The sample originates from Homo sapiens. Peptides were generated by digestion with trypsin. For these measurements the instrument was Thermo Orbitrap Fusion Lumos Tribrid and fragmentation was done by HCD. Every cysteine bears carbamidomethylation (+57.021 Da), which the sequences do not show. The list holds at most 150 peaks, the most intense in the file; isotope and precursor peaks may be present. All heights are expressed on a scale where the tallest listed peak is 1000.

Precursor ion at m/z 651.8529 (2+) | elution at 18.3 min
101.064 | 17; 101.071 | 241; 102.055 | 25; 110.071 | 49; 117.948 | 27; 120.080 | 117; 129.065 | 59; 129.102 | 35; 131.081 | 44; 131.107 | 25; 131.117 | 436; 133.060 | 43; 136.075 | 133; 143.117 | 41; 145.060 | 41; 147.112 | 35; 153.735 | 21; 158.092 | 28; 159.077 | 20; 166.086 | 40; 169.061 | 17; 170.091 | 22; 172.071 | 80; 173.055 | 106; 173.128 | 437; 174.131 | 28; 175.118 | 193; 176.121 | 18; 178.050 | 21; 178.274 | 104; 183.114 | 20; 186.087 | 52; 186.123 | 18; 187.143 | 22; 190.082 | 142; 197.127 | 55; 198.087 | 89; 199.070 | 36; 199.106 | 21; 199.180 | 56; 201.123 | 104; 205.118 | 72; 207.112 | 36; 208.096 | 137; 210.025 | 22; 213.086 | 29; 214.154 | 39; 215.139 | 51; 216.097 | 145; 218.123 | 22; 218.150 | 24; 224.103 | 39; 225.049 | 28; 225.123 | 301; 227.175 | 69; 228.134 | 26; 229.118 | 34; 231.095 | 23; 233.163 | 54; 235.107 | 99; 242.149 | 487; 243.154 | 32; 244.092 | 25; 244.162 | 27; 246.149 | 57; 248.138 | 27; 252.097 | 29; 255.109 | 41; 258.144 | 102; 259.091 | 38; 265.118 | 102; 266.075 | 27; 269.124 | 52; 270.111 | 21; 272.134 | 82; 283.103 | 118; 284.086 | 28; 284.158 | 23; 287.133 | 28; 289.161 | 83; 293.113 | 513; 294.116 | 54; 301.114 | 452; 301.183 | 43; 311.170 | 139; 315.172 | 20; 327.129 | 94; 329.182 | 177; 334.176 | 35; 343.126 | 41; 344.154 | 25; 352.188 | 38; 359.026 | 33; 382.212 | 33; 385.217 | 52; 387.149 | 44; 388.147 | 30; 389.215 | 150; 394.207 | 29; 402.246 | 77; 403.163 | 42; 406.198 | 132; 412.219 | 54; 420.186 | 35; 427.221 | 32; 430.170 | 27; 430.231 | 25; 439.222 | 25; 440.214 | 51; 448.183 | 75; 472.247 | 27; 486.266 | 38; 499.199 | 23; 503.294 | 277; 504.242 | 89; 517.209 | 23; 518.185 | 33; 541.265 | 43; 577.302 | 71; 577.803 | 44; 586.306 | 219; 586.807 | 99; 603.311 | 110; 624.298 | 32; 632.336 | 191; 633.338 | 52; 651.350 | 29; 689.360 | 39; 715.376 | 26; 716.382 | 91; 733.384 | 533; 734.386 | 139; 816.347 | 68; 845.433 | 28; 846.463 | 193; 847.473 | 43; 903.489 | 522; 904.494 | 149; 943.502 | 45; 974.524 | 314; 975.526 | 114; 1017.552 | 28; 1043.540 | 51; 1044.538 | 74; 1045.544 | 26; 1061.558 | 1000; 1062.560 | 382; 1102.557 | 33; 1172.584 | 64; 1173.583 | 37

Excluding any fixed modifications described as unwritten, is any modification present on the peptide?
Nope.

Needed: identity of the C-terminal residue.
R, arginine.

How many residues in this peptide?
Residue count: 12.

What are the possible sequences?
IQSAGLTETLNR 99%

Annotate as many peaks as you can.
[(175.118, "y1"), (289.161, "y2"), (402.246, "y3"), (503.294, "y4"), (632.336, "y5"), (733.384, "y6"), (846.463, "y7"), (903.489, "y8"), (974.524, "y9"), (1061.558, "y10"), (242.149, "b2"), (329.182, "b3"), (158.092, "y1-NH3"), (272.134, "y2-NH3"), (385.217, "y3-NH3"), (486.266, "y4-NH3"), (715.376, "y6-H2O"), (1043.540, "y10-H2O"), (1044.538, "y10-NH3"), (1172.584, "y11-NH3"), (586.306, "y11-H2O++"), (225.123, "b2-NH3"), (311.170, "b3-H2O"), (382.212, "b4-H2O"), (440.214, "b5-NH3"), (214.154, "a2"), (129.065, "int AG"), (131.081, "int SA-CO"), (159.077, "int SA"), (187.143, "int LT-CO"), (197.127, "int LT-H2O"), (198.087, "int QS-H2O"), (213.086, "int TE-H2O"), (215.139, "int LT"), (216.097, "int QS"), (228.134, "int LN"), (231.095, "int TE"), (269.124, "int QSA-H2O"), (287.133, "int QSA"), (344.154, "int QSAG"), (101.071, "immonium Q"), (102.055, "immonium E"), (176.121, "y1 13C"), (243.154, "b2 13C"), (586.807, "y11-H2O++ 13C"), (633.338, "y5 13C"), (734.386, "y6 13C"), (847.473, "y7 13C"), (904.494, "y8 13C"), (975.526, "y9 13C"), (1045.544, "y10-NH3 13C"), (1062.560, "y10 13C"), (1173.583, "y11-NH3 13C")]

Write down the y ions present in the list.
y1, y2, y3, y4, y5, y6, y7, y8, y9 and y10.